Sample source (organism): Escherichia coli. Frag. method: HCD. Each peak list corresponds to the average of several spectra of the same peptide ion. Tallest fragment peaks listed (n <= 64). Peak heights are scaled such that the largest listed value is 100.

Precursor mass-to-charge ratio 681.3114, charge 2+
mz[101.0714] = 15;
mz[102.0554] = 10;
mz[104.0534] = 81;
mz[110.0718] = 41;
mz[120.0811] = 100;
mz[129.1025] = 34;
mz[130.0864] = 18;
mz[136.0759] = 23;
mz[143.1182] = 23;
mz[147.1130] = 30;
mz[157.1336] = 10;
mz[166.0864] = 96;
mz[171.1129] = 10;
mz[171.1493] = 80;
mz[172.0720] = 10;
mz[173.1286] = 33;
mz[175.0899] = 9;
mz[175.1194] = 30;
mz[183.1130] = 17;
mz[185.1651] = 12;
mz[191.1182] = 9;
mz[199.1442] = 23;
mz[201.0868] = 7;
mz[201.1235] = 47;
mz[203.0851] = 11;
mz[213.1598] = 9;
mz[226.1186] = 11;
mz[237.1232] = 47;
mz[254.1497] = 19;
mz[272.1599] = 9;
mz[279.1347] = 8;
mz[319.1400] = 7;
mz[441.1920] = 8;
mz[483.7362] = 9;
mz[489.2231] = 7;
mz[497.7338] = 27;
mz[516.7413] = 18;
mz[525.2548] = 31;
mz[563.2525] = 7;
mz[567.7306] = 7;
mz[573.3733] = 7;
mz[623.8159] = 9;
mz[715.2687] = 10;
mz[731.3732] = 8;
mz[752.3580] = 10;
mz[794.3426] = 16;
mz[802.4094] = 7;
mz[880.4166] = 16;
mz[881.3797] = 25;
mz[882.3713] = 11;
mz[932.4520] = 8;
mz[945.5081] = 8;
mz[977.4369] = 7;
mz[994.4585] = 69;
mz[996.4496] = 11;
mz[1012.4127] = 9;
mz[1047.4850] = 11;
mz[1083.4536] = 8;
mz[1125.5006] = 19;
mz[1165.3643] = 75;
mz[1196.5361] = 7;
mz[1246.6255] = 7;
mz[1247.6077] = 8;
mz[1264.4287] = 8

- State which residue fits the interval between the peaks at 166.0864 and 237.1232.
  The spacing comes out at 71.0368. That corresponds to alanine (A), residue mass 71.0371.

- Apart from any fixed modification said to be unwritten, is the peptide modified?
  No.

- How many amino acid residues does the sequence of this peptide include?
  Length: 12 residues.

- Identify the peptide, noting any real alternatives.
  ISAVEHDQNMAF (99%)

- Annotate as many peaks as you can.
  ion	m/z
Imm-F	120.0811
y(1)	166.0864
Imm-M	104.0534
b(9)	994.4585
b(2)	201.1235
y(2)	237.1232
Imm-H	110.0718
a(2)	173.1286
b(9)^2	497.7338
int AV-CO	143.1182
b(10)	1125.5006
b(3)-H2O	254.1497
b(2)-H2O	183.1130
b(8)	880.4166
Imm-Q	101.0714
int MA	203.0851
b(7)	752.3580
Imm-E	102.0554
int AV	171.1129
int MA-CO	175.0899
b(3)	272.1599
b(9)-NH3^2	489.2231
b(11)	1196.5361
b(9)-NH3	977.4369
b(10)^2	563.2525

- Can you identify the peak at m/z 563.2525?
  Assignment for m/z 563.2525: b(10)^2, i.e. the first 10 residues (ISAVEHDQNM), charge 2+.

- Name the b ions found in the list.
  b2, b3, b7, b8, b9, b10 and b11.